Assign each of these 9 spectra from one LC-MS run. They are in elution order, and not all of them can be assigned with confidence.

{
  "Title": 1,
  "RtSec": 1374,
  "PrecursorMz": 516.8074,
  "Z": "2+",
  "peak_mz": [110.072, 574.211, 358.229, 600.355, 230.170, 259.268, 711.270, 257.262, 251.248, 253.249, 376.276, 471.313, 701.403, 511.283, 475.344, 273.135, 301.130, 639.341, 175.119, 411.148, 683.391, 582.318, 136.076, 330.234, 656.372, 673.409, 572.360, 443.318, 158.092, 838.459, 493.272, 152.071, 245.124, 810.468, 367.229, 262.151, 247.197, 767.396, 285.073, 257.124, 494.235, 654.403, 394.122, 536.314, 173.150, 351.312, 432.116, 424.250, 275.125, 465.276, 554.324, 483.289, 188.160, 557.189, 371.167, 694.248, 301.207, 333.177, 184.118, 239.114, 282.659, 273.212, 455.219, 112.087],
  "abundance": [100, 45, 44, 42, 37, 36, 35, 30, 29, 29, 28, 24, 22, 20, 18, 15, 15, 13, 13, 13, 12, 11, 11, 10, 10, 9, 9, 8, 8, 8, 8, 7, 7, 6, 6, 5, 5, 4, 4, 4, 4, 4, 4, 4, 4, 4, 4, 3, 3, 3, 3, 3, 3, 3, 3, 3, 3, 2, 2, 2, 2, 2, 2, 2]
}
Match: no confident match
Precursor neutral mass: 1031.600 Da

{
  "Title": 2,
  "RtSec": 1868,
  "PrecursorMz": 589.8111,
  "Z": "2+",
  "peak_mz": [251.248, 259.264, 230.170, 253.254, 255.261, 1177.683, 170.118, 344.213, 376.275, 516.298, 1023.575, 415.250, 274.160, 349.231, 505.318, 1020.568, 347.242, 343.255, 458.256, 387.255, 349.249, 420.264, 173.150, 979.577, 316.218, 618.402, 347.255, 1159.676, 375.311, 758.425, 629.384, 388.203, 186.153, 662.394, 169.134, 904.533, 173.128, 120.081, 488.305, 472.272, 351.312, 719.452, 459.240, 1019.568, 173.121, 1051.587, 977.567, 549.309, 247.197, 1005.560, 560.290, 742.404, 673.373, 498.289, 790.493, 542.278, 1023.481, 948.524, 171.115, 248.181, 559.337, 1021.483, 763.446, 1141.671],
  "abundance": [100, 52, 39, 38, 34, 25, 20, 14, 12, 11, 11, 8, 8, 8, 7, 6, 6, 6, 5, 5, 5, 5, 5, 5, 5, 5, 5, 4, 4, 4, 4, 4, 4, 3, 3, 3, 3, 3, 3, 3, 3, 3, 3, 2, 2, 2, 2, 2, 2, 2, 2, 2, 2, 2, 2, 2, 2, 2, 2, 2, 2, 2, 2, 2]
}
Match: no peptide assigned
Precursor neutral mass: 1177.608 Da

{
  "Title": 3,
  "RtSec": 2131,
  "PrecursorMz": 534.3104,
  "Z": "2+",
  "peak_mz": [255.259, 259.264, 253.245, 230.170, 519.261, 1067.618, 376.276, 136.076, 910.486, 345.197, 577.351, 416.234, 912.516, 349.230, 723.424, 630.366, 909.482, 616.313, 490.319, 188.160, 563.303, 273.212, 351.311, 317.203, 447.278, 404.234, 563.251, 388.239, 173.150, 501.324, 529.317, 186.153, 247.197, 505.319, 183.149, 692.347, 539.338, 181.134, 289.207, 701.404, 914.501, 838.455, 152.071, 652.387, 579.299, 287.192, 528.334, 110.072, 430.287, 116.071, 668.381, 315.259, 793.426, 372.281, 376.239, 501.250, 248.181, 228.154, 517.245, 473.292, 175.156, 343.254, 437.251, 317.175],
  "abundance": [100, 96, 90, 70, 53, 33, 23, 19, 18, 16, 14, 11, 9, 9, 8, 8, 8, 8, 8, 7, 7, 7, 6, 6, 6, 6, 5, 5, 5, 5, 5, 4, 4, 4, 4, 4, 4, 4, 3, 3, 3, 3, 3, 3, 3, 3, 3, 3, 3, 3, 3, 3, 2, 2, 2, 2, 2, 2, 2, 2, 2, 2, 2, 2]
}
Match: unknown
Precursor neutral mass: 1066.606 Da

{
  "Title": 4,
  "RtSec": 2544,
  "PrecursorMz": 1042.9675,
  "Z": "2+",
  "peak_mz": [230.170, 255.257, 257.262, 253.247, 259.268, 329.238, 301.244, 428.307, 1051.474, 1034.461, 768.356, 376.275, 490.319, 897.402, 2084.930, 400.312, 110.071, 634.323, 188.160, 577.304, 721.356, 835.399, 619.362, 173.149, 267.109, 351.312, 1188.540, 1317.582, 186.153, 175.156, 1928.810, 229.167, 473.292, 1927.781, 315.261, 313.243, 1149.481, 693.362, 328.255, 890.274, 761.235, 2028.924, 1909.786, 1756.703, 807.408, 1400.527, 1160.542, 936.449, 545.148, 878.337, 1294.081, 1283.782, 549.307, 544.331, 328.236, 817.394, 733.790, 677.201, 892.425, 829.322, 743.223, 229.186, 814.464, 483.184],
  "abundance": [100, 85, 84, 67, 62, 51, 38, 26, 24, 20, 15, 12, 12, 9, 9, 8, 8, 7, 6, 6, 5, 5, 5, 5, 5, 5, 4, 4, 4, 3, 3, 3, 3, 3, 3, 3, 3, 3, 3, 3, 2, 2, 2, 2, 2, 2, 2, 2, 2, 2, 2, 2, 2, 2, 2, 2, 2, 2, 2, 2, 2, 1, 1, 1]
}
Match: [+229.1629]-VVC[+45.9877]GSNTDHEC[+45.9877]ENK[+229.1629], probability 90%
Precursor neutral mass: 2083.920 Da
Identified fragments: 230.170 (cleaved tag) | 329.238 (b1) | 301.244 (a1) | 428.307 (b2) | 1051.474 (b8) | 1034.461 (y6) | 768.356 (y4) | 376.275 (y1) | 490.319 (y2) | 897.402 (y5) | 2084.930 (precursor) | 400.312 (a2) | 110.071 (immonium H) | 634.323 (b4) | 577.304 (b3) | 721.356 (b5) | 835.399 (b6) | 619.362 (y3) | 1188.540 (b9) | 1317.582 (b10) | 473.292 (y2-NH3) | 1149.481 (y7) | 693.362 (a5) | 1756.703 (y13) | 807.408 (a6) | 1160.542 (a9) | 936.449 (b7) | 545.148 (int(HEC[+45.9877]E)) | 549.307 (a3) | 817.394 (b6-H2O) | 733.790 (b11++) | 829.322 (y12++) | 483.184 (int(TDHE))

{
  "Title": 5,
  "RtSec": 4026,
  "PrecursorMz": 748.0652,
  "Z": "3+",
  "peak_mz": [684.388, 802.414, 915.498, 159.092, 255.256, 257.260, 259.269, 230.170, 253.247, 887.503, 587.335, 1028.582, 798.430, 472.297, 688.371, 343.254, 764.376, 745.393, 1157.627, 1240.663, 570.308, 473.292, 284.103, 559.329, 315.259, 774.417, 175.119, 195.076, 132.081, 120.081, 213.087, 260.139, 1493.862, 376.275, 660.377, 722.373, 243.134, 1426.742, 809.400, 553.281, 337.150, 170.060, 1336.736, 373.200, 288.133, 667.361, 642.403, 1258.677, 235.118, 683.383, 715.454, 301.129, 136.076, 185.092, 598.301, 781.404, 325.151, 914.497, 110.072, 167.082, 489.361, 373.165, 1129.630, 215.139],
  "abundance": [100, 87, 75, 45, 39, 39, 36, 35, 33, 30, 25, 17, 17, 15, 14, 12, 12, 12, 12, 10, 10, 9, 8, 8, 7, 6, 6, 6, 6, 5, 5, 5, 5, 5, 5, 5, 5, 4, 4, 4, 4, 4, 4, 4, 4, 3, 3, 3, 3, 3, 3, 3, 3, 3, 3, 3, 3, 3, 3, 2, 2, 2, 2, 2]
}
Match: [TMT6plex]-LSEEARSEGFSETITK[TMT6plex], probability 30%
Precursor neutral mass: 2241.174 Da
Identified fragments: 230.170 (cleaved tag) | 688.371 (b4) | 343.254 (b1) | 1240.663 (y9) | 559.329 (b3) | 315.259 (a1) | 120.081 (immonium F) | 376.275 (y1) | 660.377 (a4)

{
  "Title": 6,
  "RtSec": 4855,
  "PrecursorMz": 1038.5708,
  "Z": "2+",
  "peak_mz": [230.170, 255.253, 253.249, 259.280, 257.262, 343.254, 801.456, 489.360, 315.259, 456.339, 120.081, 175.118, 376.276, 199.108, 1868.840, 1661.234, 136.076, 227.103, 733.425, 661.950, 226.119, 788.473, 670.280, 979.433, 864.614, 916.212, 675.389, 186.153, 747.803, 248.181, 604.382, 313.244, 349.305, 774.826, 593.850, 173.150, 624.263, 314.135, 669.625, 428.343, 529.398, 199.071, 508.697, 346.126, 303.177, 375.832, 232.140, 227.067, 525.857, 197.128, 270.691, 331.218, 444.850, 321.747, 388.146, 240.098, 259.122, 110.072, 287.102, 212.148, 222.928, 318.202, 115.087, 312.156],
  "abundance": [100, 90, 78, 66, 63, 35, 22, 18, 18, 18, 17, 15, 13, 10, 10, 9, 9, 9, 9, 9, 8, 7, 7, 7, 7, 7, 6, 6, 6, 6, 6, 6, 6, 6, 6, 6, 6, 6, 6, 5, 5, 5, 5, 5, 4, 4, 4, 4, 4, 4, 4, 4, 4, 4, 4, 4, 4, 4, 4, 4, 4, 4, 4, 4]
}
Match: [TMT6plex]-LLTEDWEGAVEDLK[TMT6plex], probability 80%
Precursor neutral mass: 2075.127 Da
Identified fragments: 230.170 (cleaved tag) | 343.254 (b1) | 801.456 (b5) | 489.360 (y2) | 315.259 (a1) | 456.339 (b2) | 376.276 (y1) | 733.425 (y4) | 604.382 (y3) | 428.343 (a2)

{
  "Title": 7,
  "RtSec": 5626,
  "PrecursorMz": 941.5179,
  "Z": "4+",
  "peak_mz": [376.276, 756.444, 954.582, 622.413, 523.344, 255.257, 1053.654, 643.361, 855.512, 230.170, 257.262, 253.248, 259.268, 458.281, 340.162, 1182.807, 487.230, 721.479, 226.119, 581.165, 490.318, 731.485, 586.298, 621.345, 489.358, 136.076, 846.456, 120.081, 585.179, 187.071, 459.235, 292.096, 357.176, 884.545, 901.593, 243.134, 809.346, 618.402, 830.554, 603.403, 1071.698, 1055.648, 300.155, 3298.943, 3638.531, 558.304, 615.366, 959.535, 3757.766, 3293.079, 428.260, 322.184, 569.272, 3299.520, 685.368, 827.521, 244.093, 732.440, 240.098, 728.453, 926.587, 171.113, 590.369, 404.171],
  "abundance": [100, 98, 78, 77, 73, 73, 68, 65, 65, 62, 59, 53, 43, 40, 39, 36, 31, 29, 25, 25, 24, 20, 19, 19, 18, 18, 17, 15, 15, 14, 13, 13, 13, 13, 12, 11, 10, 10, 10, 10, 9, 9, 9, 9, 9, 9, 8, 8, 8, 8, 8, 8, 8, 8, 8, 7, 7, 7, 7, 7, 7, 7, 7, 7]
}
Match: no peptide assigned
Precursor neutral mass: 3762.042 Da

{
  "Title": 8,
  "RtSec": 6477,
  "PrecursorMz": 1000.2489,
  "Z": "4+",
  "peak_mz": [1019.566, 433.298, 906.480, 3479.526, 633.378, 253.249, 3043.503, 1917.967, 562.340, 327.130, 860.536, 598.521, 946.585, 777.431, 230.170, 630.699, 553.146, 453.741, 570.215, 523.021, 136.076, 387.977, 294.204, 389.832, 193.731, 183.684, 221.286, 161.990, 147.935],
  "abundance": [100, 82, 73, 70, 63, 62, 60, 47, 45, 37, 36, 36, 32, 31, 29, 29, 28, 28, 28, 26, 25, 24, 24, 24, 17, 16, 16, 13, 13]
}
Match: [TMT6plex]-LDYGVELQDTVMMGADYYQTESEIASLLAEGK[TMT6plex], probability 60%
Precursor neutral mass: 3996.966 Da
Identified fragments: 1019.566 (b7) | 433.298 (y2) | 906.480 (b6) | 633.378 (y4) | 562.340 (y3) | 946.585 (y7) | 777.431 (b5) | 230.170 (cleaved tag) | 136.076 (immonium Y)

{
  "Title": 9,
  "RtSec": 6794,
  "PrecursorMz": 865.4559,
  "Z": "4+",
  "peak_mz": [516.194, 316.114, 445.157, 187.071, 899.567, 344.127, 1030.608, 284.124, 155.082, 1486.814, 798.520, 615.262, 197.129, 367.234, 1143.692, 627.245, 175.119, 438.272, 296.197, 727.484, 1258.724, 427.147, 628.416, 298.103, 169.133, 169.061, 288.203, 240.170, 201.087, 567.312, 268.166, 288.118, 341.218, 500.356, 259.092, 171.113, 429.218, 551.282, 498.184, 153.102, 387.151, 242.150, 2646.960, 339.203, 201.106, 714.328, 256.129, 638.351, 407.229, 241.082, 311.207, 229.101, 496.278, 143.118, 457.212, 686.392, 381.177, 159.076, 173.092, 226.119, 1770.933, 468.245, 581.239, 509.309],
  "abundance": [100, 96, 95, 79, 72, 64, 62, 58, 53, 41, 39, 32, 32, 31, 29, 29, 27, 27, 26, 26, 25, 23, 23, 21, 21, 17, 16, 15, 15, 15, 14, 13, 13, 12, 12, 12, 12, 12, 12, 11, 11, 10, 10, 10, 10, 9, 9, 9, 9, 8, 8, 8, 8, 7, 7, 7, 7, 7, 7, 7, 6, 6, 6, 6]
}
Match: [Acetyl]-SGEEAVVAAEPVVAAPGIPGEPMDIMTAVQLVLR, probability 99%
Molecular formula: C152H252N38O49S2
Precursor mass error: +3.1 ppm
Explained intensity: 91%
Backbone bonds with an ion: 17 of 33
Precursor neutral mass: 3457.794 Da
Identified fragments: 516.194 (b5) | 316.114 (b3) | 445.157 (b4) | 187.071 (b2) | 899.567 (y8) | 344.127 (int(PMD)) | 1030.608 (y9) | 284.124 (int(PGE)) | 155.082 (int(PG)) | 1486.814 (y13) | 798.520 (y7) | 615.262 (b6) | 197.129 (int(PV)) | 367.234 (int(PVVA)) | 1143.692 (y10) | 627.245 (int(PGEPMD)) | 175.119 (y1) | 438.272 (int(PVVAA)) | 296.197 (int(PVV)) | 727.484 (y6) | 1258.724 (y11) | 427.147 (b4-H2O) | 628.416 (y5) | 298.103 (b3-H2O) | 169.133 (int(PV-CO)) | 169.061 (b2-H2O) | 288.203 (y2) | 201.087 (int(EA)) | 268.166 (int(PGI)) | 288.118 (a3) | 341.218 (int(VQL)) | 500.356 (y4) | 259.092 (int(EE)) | 171.113 (int(AV)) | 551.282 (int(PGIPGE)) | 498.184 (b5-H2O) | 387.151 (int(GEEA)) | 242.150 (int(QL)) | 339.203 (int(VAAP)) | 201.106 (int(PM-CO)) | 714.328 (b7) | 241.082 (int(EE-H2O)) | 229.101 (int(PM)) | 143.118 (int(AV-CO)) | 457.212 (int(PMDI)) | 381.177 (int(PGEP)) | 159.076 (a2) | 173.092 (int(TA)) | 226.119 (int(APG))

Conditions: Species of origin: Lathyrus oleraceus subsp. oleraceus. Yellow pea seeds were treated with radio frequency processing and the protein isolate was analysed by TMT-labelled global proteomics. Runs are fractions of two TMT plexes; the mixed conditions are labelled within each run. Experimental condition: material: seed protein isolate. The peptides come from proteins digested with trypsin. Measured on Q Exactive.